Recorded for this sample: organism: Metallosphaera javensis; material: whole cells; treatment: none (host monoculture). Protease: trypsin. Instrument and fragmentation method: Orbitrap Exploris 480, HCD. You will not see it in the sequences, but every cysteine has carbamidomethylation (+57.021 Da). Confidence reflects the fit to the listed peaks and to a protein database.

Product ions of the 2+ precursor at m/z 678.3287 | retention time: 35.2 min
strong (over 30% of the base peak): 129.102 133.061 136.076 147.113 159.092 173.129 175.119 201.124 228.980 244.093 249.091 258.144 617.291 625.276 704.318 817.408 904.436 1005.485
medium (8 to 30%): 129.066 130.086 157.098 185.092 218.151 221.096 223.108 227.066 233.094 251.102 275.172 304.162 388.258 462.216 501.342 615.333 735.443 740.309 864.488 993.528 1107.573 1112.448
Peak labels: y1 (147.113); y2 (275.172); y3 (388.258); y4 (501.342); y6 (735.443); y7 (864.488); y8 (993.528); y9 (1107.573); b2 (249.091); y1-18 (129.102); y1-17 (130.086); y2-17 (258.144); b2-64 (185.092); a2 (221.096); imm(Y) (136.076)
ID: M[Oxidation]TNEEAYLLQK
Posterior probability: 99%
Chemical formula: C58H94N14O21S | Calculated monoisotopic mass: 1354.6439 Da | Error: -0.8 ppm | Share of listed intensity explained: 34% | Bond coverage: 8 of 10 | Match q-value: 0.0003